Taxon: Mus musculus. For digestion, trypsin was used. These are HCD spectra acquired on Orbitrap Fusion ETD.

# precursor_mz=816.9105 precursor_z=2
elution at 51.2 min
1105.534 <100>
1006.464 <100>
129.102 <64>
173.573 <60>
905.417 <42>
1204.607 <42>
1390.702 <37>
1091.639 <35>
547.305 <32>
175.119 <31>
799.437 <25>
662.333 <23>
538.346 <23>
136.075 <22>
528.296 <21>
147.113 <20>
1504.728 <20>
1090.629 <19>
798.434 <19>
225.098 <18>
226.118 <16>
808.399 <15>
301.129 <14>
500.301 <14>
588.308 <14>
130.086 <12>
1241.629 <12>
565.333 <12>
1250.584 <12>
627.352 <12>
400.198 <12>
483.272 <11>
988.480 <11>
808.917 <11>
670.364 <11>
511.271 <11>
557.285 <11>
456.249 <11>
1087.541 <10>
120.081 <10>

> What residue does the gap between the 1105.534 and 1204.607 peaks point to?
Here the gap is 99.073, a match for valine (V) with its residue mass of 99.068.

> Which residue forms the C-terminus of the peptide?
Residue: arginine (R).

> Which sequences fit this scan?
{"KNWVVTGADDMQIR": "99%"}

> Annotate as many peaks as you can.
175.12  y1
226.12  b2-NH3
301.13  NW internal
400.20  NWV internal
500.30  a4
511.27  b4-NH3
528.30  b4
547.31  y4
662.33  y5
808.40  p-NH3++
905.42  y8
1006.46  y9
1105.53  y10
1204.61  y11
1390.70  y12
1504.73  y13

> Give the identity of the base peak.
The ion observed at m/z 1105.534 is y10. It represents the last 10 residues (VTGADDMQIR), charge 1+.

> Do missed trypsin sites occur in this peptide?
Uncut after K1; total 1.

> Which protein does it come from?
Coatomer subunit beta' (Copb2, O55029), residues 69 to 82.